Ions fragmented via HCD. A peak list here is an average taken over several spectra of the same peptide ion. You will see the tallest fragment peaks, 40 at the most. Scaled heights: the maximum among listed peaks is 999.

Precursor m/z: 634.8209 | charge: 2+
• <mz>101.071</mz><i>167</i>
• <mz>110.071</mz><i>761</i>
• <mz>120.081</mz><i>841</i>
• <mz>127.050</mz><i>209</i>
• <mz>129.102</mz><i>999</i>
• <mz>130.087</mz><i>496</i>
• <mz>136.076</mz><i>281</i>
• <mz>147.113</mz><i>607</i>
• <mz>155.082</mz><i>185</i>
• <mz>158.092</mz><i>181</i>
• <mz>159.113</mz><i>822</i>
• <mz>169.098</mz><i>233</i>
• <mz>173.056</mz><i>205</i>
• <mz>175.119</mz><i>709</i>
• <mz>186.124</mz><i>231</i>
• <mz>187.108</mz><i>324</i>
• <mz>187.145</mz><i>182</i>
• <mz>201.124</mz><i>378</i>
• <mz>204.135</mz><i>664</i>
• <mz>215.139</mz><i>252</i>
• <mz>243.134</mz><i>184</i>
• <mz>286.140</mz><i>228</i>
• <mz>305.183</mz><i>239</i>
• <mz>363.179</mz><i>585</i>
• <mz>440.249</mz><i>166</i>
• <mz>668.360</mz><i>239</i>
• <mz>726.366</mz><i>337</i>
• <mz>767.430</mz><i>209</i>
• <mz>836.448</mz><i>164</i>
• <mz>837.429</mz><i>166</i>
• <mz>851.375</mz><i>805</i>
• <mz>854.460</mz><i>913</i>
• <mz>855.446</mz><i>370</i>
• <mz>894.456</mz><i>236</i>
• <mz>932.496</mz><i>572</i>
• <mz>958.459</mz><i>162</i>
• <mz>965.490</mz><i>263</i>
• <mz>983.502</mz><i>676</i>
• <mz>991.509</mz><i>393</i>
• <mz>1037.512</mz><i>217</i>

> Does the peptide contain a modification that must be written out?
Yes, it bears a sodium ion in place of a proton on D8.

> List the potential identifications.
GDLESVLDLTGK with a sodium ion in place of a proton (+21.982 Da); the site is not settled (99%)

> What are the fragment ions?
129.102 y1-H2O
854.460 y8
851.375 b8
983.502 y9
204.135 y2
147.113 y1
130.087 y1-NH3
187.108 y2-NH3
965.490 y9-H2O
305.183 y3
668.360 y6
186.124 y2-H2O
286.140 b3
767.430 y7
173.056 b2
837.429 y8-NH3
836.448 y8-H2O

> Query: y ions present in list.
y1, y2, y3, y6, y7, y8 and y9.

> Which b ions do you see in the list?
b2, b3 and b8.

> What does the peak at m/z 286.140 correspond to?
m/z 286.140 is identified as b3, representing the first 3 residues (GDL), charge 1+.

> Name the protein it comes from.
Phenylalanine--tRNA ligase beta subunit (pheT, P07395), residues 619 to 630.